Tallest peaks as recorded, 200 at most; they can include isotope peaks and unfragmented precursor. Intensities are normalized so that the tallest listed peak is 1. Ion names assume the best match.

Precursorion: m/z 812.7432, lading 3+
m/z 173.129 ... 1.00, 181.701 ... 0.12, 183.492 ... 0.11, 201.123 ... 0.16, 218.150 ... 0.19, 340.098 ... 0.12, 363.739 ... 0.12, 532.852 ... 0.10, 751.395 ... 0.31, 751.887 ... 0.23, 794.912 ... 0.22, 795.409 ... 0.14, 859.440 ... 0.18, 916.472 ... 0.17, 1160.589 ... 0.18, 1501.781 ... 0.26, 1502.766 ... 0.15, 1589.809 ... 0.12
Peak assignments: {"218.150": "y2 +AK", "1160.589": "y10", "1501.781": "y13 +PLM", "751.395": "y13(2+)", "794.912": "y14(2+) +S", "859.440": "y15(2+) +E", "201.123": "b2 +SI", "173.129": "a2", "795.409": "y14(2+) iso1"}
What it could be:
#1 SISNGFLESPLMTHDESILFAK, 90%
Mods: none | Chemical formula: C109H170N26O35S | Precursor mass error: +1.4 ppm | Intensity explained: 68% | Bond coverage: 6 of 21 | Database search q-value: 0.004 | Protein match: Trans-1,2-dihydrobenzene-1,2-diol dehydrogenase (RvY_10670-1, A0A1D1VDI1) | Position in protein: 345-366 | Protein's organism: Ramazzottius varieornatus | Measured neutral mass: 2435.208 Da | Order not fixed by the main ion series: S1-I2, S3-L7, P10-M12, T13-F20, A21-K22

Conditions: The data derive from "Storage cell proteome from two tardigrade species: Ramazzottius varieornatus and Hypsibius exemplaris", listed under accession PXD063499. Species in the dataset: Ramazzottius varieornatus and Hypsibius exemplaris. Recorded for this sample: material: storage cells; treatment: starved 48 h. Enzyme: trypsin. Measured on Orbitrap Exploris 480 (HCD).